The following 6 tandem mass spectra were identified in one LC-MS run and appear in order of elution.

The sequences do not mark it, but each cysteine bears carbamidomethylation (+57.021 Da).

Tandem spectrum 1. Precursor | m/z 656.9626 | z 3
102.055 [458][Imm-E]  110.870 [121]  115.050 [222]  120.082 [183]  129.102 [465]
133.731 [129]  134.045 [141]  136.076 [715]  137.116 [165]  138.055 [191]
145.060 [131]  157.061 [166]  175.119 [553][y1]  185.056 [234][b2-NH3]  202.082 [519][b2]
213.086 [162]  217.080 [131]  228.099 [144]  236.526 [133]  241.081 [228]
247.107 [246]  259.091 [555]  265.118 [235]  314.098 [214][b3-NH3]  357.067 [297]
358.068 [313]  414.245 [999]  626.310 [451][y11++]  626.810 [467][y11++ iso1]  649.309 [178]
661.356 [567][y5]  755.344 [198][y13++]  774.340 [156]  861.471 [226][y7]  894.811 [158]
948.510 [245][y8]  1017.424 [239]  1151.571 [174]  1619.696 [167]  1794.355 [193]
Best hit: SNEEEETSDSSLEKQTR, 90%
Measured neutral mass: 1967.866 Da

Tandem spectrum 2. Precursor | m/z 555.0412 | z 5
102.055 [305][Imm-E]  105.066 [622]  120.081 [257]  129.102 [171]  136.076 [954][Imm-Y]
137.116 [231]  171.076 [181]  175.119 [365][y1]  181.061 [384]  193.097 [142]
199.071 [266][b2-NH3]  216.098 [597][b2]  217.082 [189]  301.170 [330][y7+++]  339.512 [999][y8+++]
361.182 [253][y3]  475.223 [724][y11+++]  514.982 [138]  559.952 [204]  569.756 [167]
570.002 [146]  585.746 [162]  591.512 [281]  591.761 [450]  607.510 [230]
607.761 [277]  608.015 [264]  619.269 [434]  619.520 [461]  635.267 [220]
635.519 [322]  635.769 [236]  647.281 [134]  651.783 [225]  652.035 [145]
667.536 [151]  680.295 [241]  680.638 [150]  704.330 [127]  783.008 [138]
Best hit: SQESGYYDRM[Oxidation]DYEDDRLRDGER, 90%
Measured neutral mass: 2770.170 Da

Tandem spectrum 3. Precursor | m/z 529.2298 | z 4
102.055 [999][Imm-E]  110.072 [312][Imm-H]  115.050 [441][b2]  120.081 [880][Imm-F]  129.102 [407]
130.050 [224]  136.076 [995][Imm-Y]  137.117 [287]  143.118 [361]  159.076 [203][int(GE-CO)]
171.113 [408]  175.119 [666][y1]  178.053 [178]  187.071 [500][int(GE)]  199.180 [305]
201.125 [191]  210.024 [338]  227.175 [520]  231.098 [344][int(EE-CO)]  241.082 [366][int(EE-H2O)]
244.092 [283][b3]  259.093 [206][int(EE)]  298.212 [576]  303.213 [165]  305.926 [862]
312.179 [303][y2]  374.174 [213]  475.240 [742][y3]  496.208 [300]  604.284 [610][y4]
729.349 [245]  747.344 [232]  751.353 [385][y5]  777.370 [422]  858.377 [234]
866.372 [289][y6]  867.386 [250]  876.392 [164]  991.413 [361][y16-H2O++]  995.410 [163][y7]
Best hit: GGEEPGRSYGEEDFEYHR, 99%
Measured neutral mass: 2112.890 Da

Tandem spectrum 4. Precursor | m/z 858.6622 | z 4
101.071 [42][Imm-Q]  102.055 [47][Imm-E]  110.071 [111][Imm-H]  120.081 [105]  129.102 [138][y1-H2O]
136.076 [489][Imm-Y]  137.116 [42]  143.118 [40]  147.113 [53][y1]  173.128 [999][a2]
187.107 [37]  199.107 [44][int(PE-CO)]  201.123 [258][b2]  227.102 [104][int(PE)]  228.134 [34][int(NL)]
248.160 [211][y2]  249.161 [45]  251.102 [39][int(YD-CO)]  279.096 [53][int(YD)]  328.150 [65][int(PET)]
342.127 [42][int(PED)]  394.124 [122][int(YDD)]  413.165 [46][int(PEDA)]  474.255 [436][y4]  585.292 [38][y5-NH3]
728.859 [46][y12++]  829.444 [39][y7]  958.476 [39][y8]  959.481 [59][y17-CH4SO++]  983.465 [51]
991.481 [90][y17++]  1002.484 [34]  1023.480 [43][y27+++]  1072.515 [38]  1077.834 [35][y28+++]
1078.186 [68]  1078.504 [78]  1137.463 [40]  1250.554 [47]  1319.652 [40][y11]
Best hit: SLYDDVDTGEKNLPEDAIHTM[Oxidation]IENLQPETK, 90%
Measured neutral mass: 3430.620 Da

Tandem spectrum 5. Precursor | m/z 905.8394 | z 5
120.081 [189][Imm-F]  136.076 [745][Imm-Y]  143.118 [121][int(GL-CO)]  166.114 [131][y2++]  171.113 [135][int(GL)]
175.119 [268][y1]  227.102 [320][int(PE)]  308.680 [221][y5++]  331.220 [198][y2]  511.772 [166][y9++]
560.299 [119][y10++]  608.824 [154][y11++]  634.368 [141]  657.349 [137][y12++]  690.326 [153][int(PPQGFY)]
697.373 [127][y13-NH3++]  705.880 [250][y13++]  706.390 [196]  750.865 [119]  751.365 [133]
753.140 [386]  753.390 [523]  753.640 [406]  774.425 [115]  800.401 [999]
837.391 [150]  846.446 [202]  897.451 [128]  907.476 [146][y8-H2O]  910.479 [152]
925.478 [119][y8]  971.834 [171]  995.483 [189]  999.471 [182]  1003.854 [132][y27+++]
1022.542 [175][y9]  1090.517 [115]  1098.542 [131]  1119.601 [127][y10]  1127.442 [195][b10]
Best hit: YEEYGGGEELPEYPPQGFYPAPERPYVPPPPPPPDGLDRR, 90%
Measured neutral mass: 4524.161 Da

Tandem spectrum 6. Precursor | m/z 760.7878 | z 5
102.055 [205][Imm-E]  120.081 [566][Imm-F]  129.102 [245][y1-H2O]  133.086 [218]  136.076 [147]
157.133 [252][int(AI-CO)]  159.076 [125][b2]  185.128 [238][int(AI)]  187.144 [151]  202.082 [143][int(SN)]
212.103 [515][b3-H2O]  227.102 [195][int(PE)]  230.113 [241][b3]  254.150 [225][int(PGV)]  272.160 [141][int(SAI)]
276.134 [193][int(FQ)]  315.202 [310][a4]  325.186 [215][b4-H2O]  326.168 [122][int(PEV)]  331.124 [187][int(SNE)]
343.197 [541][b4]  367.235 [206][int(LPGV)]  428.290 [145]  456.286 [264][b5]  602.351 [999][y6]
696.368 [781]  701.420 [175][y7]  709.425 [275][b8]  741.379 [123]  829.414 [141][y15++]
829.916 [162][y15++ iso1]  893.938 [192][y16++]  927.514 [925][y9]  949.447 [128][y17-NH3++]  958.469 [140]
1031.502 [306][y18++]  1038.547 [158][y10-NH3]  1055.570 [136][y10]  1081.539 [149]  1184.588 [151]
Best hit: ASAILPGVLGSETLSNEVFQESEEEKQPEVPSSLAK, 90%
Measured neutral mass: 3798.903 Da

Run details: The sample comes from Homo sapiens. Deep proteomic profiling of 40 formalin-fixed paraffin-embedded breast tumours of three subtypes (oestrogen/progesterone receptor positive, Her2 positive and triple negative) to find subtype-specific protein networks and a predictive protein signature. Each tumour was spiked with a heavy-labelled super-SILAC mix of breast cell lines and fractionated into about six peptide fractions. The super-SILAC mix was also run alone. Sample conditions: material: breast tumour tissue (FFPE) spiked with super-SILAC mix. Cleavage enzyme: trypsin. Fragmentation method: HCD.